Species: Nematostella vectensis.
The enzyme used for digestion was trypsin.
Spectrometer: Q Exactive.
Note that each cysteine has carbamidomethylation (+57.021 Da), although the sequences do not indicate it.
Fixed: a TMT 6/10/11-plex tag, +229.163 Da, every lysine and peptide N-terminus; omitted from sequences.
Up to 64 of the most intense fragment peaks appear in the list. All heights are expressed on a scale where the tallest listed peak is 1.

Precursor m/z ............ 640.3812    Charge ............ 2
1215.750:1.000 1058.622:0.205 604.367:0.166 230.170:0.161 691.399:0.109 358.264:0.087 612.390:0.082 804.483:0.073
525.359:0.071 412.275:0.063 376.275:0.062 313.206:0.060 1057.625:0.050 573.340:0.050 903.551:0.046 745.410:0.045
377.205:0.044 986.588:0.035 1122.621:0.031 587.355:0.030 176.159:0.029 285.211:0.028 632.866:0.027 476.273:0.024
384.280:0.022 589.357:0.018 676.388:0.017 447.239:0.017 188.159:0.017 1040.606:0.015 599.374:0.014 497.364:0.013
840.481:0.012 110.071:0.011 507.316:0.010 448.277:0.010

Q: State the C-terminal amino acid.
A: Lysine [K].

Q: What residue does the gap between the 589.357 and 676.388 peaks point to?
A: The interval measures 87.031 and matches serine (S), residue mass 87.032.

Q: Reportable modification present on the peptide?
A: Yes, oxidation on M1.

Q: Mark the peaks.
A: tag ion 230.170, y1-H2O+ 358.264, y1+ 376.275, b1+ 377.205, b2-CH4SO+ 412.275, a2+ 448.277, b2+ 476.273, y2+ 507.316, b3-CH4SO+ 525.359, b3+ 589.357, y3+ 604.367, b4-CH4SO+ 612.390, b4+ 676.388, y4+ 691.399, y5+ 804.483, b6-CH4SO+ 840.481, y6+ 903.551

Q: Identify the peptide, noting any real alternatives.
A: M(+15.99)VLSPMK
Estimated probability: 99%
Other candidates: none found

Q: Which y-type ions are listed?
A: y1, y2, y3, y4, y5 and y6.